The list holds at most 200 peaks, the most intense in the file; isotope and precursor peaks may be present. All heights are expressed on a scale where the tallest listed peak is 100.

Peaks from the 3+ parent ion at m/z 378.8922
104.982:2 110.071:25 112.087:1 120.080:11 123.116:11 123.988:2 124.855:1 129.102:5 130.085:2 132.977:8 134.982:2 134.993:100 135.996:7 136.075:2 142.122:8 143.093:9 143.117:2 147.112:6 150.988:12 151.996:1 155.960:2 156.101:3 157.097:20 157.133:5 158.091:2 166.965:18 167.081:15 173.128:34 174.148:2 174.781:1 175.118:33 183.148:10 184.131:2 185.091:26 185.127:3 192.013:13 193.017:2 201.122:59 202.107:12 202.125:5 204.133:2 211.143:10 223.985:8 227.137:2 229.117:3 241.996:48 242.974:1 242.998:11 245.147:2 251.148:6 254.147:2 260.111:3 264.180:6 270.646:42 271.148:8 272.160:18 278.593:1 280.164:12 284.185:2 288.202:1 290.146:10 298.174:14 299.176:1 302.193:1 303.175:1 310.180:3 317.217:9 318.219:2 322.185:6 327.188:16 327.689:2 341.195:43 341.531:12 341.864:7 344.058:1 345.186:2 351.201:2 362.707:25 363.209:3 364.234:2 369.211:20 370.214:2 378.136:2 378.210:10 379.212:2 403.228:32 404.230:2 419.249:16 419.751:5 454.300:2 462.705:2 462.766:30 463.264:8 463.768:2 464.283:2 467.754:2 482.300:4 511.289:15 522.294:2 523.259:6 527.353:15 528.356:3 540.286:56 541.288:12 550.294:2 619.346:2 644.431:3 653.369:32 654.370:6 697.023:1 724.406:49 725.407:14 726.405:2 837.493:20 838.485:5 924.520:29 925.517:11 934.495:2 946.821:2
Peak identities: [(110.07, "immonium H"), (112.09, "immonium R-NH3"), (157.10, "int PS-CO"), (157.13, "int LA-CO"), (158.09, "y1-NH3+"), (167.08, "int PS-H2O"), (173.13, "int SL-CO"), (175.12, "y1+"), (183.15, "a2+"), (185.09, "int PS"), (185.13, "int LA"), (201.12, "int SL"), (202.13, "int SL iso1"), (211.14, "b2+"), (229.12, "int LD"), (251.15, "int IH"), (254.15, "int SLA-H2O"), (270.65, "y4++"), (271.15, "y4++ iso1"), (272.16, "int SLA"), (280.16, "b3-H2O+"), (290.15, "y2+"), (298.17, "b3+"), (299.18, "b3+ iso1"), (322.19, "int AIH"), (327.19, "y5++"), (327.69, "y5++ iso1"), (341.20, "y9+++"), (341.53, "y9+++ iso1"), (341.86, "y9+++ iso2"), (362.71, "y6++"), (363.21, "y6++ iso1"), (364.23, "int IHL"), (369.21, "int PSLA"), (370.21, "int PSLA iso1"), (403.23, "y3+"), (404.23, "y3+ iso1"), (419.25, "y7++"), (419.75, "y7++ iso1"), (454.30, "a5+"), (462.77, "y8++"), (463.26, "y8++ iso1"), (463.77, "y8++ iso2"), (464.28, "b5-H2O+"), (482.30, "b5+"), (511.29, "y9++"), (523.26, "y4-NH3+"), (540.29, "y4+"), (541.29, "y4+ iso1"), (653.37, "y5+"), (654.37, "y5+ iso1"), (724.41, "y6+"), (725.41, "y6+ iso1"), (726.41, "y6+ iso2"), (837.49, "y7+"), (924.52, "y8+"), (925.52, "y8+ iso1")]
Possible identities:
* IPSLAIHLDR, 99%
PTMs: none
Chemical formula: C51H87N15O14
Monoisotopic mass: 1133.6557 Da
Precursor error: -0.8 ppm
Explained intensity: 68%
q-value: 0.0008
Protein: Aspartyl aminopeptidase (dnpep, Q54M70)
Residues: 153-162

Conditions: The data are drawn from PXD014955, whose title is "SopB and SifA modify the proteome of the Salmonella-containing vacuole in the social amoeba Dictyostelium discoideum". Species in the dataset: Dictyostelium discoideum and Salmonella enterica subsp. enterica serovar Typhimurium str. 14028S. Conditions of this sample: fraction: gel slice 5. Proteins were digested with trypsin. The peptide ions were fragmented by HCD; the mass spectrometer was Q Exactive.